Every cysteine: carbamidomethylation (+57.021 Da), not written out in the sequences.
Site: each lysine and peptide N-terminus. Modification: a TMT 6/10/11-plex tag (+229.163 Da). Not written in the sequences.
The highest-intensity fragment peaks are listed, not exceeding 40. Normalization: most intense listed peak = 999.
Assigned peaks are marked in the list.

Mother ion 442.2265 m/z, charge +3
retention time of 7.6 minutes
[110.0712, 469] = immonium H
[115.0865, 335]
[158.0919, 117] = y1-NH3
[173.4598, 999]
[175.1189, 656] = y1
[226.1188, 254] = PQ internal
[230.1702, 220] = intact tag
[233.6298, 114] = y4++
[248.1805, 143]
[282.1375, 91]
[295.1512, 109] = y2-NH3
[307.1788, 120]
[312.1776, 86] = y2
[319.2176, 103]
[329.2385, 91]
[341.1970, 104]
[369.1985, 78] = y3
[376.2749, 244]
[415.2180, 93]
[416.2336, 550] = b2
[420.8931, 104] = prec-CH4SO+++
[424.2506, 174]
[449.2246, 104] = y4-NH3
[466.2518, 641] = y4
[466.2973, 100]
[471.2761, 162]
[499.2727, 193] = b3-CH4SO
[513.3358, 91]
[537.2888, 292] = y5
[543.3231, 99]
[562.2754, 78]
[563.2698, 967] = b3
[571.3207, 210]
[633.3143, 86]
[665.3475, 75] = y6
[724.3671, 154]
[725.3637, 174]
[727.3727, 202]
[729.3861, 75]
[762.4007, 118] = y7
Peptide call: EGM[+15.9949]PQAPGHR, probability 0.99
Mods: oxidation on M3 | Error: +1.5 ppm | Matched intensity: 57% | Protein: Isoform 2 of Intraflagellar transport protein 46 homolog (IFT46, Q9NQC8-2) | Residues: 19-28 | Species: Homo sapiens | Measured neutral mass: 1323.658 Da | Order not fixed by the main ion series: E1-G2

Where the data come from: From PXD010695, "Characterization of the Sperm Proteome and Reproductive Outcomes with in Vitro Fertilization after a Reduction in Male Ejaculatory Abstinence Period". The sample comes from Homo sapiens. Sample details: material: sperm from semen; clinical group: normal. Enzyme used for proteolysis: trypsin. Fragmentation by HCD; spectra measured on Orbitrap Fusion.